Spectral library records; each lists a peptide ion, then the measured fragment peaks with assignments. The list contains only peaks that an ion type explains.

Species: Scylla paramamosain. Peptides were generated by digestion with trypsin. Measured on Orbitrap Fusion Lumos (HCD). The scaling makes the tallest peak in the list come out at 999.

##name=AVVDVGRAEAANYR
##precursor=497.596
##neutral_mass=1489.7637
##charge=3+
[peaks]
112.087 (99) "immonium R-NH3"
136.076 (490) "immonium Y"
143.118 (999) "a2"
158.093 (128) "y1-NH3"
171.113 (310) "b2"
175.119 (388) "y1"
187.108 (262) "VD-CO internal"
215.103 (158) "VD internal"
321.156 (91) "y2-NH3"
338.182 (59) "y2"
504.254 (110) "y9++"
523.262 (84) "y4"
553.789 (785) "y10++"
594.299 (230) "y5"
611.303 (283) "y11++"
660.836 (268) "y12++"
723.342 (141) "y6"
794.379 (311) "y7"
990.475 (273) "y9-NH3"
//
Chance of being right: 0.99

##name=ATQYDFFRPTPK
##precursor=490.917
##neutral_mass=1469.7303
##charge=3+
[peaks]
101.071 (259) "immonium Q"
120.081 (832) "immonium F"
129.102 (330) "y1-H2O"
136.076 (999) "immonium Y"
145.097 (522) "a2"
147.113 (242) "y1"
155.081 (221) "b2-H2O"
173.092 (286) "b2"
212.103 (183) "TQ-H2O internal"
226.155 (266) "y2-H2O"
230.113 (171) "TQ internal"
244.165 (860) "y2"
446.755 (222) "y7++"
504.268 (168) "y8++"
566.272 (164) "DFFR internal"
598.366 (227) "y5"
640.824 (161) "y10-H2O++"
641.320 (194) "y10-NH3++"
745.434 (511) "y6"
892.503 (631) "y7"
1007.529 (904) "y8"
1170.594 (350) "y9"
//
Chance of being right: 0.99